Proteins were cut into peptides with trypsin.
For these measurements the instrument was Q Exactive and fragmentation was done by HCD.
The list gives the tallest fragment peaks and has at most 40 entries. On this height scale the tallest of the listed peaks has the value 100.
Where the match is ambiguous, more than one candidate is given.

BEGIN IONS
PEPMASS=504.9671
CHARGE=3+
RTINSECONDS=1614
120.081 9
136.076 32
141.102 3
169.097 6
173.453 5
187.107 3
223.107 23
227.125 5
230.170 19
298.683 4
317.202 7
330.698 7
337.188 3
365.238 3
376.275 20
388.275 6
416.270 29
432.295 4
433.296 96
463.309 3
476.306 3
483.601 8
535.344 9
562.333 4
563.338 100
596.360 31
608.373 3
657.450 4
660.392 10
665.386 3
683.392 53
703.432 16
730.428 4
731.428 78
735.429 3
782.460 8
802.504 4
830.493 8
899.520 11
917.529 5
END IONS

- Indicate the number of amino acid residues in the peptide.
  10 residues long.

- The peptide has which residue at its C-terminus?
  Lysine (K).

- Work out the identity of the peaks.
  376.275 y1 | 433.296 y2 | 596.360 y3 | 298.683 y3++ | 683.392 y4 | 782.460 y5 | 317.202 b1 | 416.270 b2 | 563.338 b3 | 660.392 b4 | 731.428 b5 | 830.493 b6 | 917.529 b7 | 665.386 y4-H2O | 899.520 b7-H2O | 388.275 a2 | 535.344 a3 | 703.432 a5 | 802.504 a6 | 141.102 PA-CO internal | 169.097 PA internal | 187.107 VS internal | 120.081 F immonium | 136.076 Y immonium | 230.170 intact tag

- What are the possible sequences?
  (+229.16)-SVFPAVSYGK(+229.16) (prob. 99%)